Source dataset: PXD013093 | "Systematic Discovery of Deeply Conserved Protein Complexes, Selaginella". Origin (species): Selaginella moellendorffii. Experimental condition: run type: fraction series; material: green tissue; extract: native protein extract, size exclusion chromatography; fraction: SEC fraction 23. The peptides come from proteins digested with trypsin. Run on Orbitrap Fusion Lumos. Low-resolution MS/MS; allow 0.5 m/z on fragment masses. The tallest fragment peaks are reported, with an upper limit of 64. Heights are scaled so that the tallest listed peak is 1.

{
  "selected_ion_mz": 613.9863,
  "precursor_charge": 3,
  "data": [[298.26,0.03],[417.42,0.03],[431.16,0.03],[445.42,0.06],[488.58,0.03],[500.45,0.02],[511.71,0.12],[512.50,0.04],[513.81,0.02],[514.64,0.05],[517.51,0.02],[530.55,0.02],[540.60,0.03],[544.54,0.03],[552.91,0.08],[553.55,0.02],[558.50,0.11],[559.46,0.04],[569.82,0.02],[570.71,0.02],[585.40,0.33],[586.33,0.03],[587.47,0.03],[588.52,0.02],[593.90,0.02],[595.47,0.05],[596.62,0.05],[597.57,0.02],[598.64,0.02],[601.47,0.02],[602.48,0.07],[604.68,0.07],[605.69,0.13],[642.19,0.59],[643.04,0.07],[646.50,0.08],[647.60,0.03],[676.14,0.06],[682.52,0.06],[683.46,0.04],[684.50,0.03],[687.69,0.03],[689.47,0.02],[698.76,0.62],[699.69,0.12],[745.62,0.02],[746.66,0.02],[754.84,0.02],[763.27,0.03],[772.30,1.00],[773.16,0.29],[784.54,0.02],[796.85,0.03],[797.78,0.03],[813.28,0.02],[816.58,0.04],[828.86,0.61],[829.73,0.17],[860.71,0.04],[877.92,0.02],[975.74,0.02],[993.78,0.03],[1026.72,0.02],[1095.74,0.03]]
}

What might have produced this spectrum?
SPIFLGSYDDVEEIKK
Posterior probability: 99%

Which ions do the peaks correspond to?
517.51 y4; 646.50 y5; 745.62 y6; 860.71 y7; 975.74 y8; 488.58 y8²⁺; 642.19 y11²⁺; 698.76 y12²⁺; 772.30 y13²⁺; 828.86 y14²⁺; 552.91 y14³⁺; 585.40 y15³⁺; 298.26 b3; 445.42 b4; 558.50 b5; 1095.74 b10; 559.46 b5+i; 647.60 y5+i

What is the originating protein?
Fructose-1,6-bisphosphatase, cytosolic (SELMODRAFT_270139, D8TFK8), residues 317 to 332 (shared; other genes: 2).

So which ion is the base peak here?
mz=772.30; ion=y13²⁺; description=the last 13 residues (FLGSYDDVEEIKK), charge 2+

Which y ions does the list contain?
y4, y5, y6, y7, y8, y11, y12, y13, y14 and y15.